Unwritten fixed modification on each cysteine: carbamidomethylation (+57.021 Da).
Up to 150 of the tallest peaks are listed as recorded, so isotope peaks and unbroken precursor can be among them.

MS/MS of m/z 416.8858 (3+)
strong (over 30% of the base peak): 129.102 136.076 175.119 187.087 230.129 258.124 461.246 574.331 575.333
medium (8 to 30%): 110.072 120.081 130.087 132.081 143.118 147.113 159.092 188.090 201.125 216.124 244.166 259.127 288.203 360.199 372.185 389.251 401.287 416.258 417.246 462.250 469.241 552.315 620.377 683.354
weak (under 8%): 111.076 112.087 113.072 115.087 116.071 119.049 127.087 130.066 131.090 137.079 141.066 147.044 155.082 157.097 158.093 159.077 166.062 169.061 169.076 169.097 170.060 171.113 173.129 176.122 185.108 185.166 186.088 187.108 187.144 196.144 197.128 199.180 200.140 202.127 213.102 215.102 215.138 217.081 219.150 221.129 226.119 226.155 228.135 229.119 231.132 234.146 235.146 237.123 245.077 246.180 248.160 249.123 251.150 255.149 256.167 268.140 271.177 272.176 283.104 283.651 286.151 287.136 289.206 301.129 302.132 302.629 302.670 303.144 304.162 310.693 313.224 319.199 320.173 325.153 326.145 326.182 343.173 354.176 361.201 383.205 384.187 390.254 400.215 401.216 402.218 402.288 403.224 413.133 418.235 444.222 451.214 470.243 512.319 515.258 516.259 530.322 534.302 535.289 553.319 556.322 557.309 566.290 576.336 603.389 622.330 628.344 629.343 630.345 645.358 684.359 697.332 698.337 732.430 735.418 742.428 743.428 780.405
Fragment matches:
m/z 175.119: y(1)+ +R
m/z 288.203: y(2)+ +I
m/z 389.251: y(3)+ +T
m/z 552.315: y(4)+ +Y
m/z 683.354: y(5)+ +M
m/z 780.405: y(6)+ +P
m/z 372.185: b(4)+
m/z 469.241: b(5)+ +P
m/z 566.290: b(6)+ +P
m/z 283.651: b(6)++
m/z 697.332: b(7)+ +M
m/z 158.093: y(1)-NH3+
m/z 271.177: y(2)-NH3+
m/z 534.302: y(4)-H2O+
m/z 535.289: y(4)-NH3+
m/z 169.097: b(2)-NH3+
m/z 120.081: b(3)-H2O++
m/z 354.176: b(4)-H2O+
m/z 226.119: b(5)-H2O++
m/z 112.087: immonium R-NH3
m/z 136.076: immonium Y
m/z 137.079: immonium Y M+1
m/z 176.122: y(1)+ M+1
m/z 289.206: y(2)+ M+1
m/z 390.254: y(3)+ M+1
m/z 470.243: b(5)+ M+1
m/z 553.319: y(4)+ M+1
m/z 684.359: y(5)+ M+1
m/z 698.337: b(7)+ M+1
Proposed sequence: GKADPPMYTIR
ID confidence: very high, 99%
Mods: none
Formula: C55H89N15O16S
Theoretical neutral mass: 1247.6332 Da
Share of listed intensity explained: 22%
Cleavages seen: 7 of 10

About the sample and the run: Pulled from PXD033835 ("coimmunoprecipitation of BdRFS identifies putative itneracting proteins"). The sample originates from Brachypodium distachyon. The sample: material: leaf; health: healthy; extract: co-immunoprecipitation eluate, in-gel trypsin digest. Digestion of the proteins employed trypsin. These are HCD spectra acquired on Q Exactive HF.